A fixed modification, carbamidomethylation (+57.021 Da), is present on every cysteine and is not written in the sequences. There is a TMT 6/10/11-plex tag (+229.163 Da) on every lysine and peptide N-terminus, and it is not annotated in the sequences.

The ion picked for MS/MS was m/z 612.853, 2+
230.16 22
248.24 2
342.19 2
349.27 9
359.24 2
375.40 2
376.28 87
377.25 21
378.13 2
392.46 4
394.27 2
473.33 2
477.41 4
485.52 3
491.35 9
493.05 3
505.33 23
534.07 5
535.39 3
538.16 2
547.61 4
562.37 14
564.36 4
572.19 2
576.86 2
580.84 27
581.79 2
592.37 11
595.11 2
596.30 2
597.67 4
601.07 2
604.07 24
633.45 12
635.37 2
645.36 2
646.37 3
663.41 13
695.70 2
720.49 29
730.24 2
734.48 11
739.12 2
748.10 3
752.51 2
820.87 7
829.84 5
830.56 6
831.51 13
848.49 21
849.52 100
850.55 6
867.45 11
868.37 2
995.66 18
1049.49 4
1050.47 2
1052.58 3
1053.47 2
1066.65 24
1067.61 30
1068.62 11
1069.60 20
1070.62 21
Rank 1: FQSAADK - 99%
Chemical formula: C49[13C]8H91N11[15N]2O16
Explained intensity: 62%
Cleavages seen: 6 of 6
From protein: Protein max (MAX, P61244)
Location: 18-24
Taxon: Homo sapiens
Peak labels: 349.27 [a(1)]; 359.24 [y(1)-NH3]; 376.28 [y(1)]; 377.25 [b(1)]; 378.13 [b(1) 13C]; 473.33 [y(2)-H2O]; 477.41 [a(2)]; 491.35 [y(2)]; 505.33 [b(2)]; 562.37 [y(3)]; 564.36 [a(3)]; 592.37 [b(3)]; 604.07 [parent-H2O²⁺]; 633.45 [y(4)]; 635.37 [a(4)]; 645.36 [b(4)-H2O]; 646.37 [b(4)-NH3]; 663.41 [b(4)]; 720.49 [y(5)]; 734.48 [b(5)]; 830.56 [y(6)-H2O]; 831.51 [y(6)-NH3 or b(6)-H2O]; 848.49 [y(6)]; 849.52 [b(6)]; 850.55 [b(6) 13C]

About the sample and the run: The sample under study is from Homo sapiens. The study develops small-molecule molecular glues that reprogram the CRL4-CRBN E3 ligase to degrade the Treg transcription factor Helios. Global proteomics in Jurkat cells treated with DMSO (triplicate) or 1 µM of compound ALV1 or ALV2 for 4 hours assesses degradation selectivity, with all conditions multiplexed in one TMT 11-plex pool analysed as 24 fractions. Recorded for this sample: run type: fraction series; strain: Jurkat; material: cells; health: T-cell acute lymphoblastic leukemia cell line; time: 4 hours; tmt channels: vehicle (DMSO) x3, ALV1 1 µM, ALV2 1 µM; fraction: 24. Digestion of the proteins employed trypsin. Fragmentation was carried out by CID, with Orbitrap Fusion Lumos as the instrument. MS2 resolution: low (0.5 m/z tolerance).